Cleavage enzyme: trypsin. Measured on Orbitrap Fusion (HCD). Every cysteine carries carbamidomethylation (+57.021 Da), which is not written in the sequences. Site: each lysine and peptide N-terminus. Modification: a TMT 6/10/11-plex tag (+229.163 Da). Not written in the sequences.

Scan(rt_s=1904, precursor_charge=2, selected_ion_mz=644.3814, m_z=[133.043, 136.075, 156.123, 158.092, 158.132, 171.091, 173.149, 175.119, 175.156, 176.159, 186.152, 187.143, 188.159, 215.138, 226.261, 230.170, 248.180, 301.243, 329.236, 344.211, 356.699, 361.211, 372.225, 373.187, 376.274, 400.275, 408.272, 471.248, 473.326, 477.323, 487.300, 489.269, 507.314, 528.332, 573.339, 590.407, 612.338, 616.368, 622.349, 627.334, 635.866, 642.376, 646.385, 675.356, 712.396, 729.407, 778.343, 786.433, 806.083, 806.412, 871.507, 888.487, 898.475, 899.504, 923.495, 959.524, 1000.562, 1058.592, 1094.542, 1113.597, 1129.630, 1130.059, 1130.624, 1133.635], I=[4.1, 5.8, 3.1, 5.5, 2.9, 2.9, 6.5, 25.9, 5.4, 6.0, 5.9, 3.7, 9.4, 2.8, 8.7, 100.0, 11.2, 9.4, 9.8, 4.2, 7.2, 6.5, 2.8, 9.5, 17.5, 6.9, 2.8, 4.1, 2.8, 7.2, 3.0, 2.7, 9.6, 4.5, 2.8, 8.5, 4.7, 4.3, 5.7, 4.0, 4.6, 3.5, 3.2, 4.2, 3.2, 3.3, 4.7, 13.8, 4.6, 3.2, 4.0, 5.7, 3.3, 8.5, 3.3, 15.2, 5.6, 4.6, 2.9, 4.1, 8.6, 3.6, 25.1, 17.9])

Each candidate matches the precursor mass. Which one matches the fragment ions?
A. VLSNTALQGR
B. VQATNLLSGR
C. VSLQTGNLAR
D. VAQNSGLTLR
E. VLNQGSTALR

VAQNSGLTLR, labeled D. For the b and y ions, the match counts are 3 for A, 4 for B, 3 for C, 12 for D and 4 for E.

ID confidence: confident, 99%
Identified fragments: 175.119 = y1; 646.385 = y6; 888.487 = y8; 959.524 = y9; 329.236 = b1; 400.275 = b2; 528.332 = b3; 642.376 = b4; 729.407 = b5; 786.433 = b6; 899.504 = b7; 1000.562 = b8; 158.092 = y1-NH3; 372.225 = y3-NH3; 301.243 = a1; 635.866 = precursor-NH3++; 230.170 = cleaved tag